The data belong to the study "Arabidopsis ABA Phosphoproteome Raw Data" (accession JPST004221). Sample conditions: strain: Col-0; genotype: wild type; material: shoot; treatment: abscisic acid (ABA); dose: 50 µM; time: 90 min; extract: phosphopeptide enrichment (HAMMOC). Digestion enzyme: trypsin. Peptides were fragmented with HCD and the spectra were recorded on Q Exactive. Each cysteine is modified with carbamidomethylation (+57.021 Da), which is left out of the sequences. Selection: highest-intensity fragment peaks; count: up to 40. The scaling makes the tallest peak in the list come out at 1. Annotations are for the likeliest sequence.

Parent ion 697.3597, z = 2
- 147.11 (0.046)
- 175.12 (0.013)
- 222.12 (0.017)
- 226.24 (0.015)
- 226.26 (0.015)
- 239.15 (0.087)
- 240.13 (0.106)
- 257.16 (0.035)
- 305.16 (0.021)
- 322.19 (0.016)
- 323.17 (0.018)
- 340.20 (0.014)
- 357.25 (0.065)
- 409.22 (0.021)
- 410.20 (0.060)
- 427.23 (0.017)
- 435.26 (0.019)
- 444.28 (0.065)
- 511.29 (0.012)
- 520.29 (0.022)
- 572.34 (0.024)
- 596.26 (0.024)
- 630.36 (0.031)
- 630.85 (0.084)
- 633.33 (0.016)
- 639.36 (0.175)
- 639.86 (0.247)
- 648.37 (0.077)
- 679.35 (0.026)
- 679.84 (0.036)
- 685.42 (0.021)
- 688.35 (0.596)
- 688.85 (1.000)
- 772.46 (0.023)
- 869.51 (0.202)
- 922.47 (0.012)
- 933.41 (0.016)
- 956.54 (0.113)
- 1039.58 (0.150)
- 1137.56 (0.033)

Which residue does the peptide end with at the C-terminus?
Lysine [K].

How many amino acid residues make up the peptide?
It contains 12 residues.

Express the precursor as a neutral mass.
Subtract 1.00728 from the m/z and multiply the result by 2: 1392.705 Da.

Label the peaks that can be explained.
688.85 (precursor-NH3++), 688.35 (precursor-H2O++), 869.51 (y8), 1039.58 (y10-H3PO4), 956.54 (y9), 240.13 (b2-NH3), 239.15 (b2-H2O), 648.37 (precursor-H3PO4++), 357.25 (y3), 444.28 (y4), 147.11 (y1), 257.16 (b2), 1137.56 (y10), 572.34 (y5), 772.46 (y7), 520.29 (y10-H3PO4++), 685.42 (y6), 435.26 (y8++), 427.23 (b4-H3PO4), 633.33 (y11++), 933.41 (b8-NH3), 340.20 (b3-H3PO4)

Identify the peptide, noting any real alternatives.
QKT[+79.9663]SPSLQSPLK, 95%; QKTS[+79.9663]PSLQSPLK, 5%

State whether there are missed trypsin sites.
1, located after K2.

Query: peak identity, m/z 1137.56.
m/z 1137.56 is identified as y10, representing the last 10 residues (TSPSLQSPLK), charge 1+.

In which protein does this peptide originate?
Serine/threonine protein phosphatase 2A regulatory subunit B''alpha (B''ALPHA, Q9XGR4), residues 107 to 118; number of other genes with the same peptide: 2.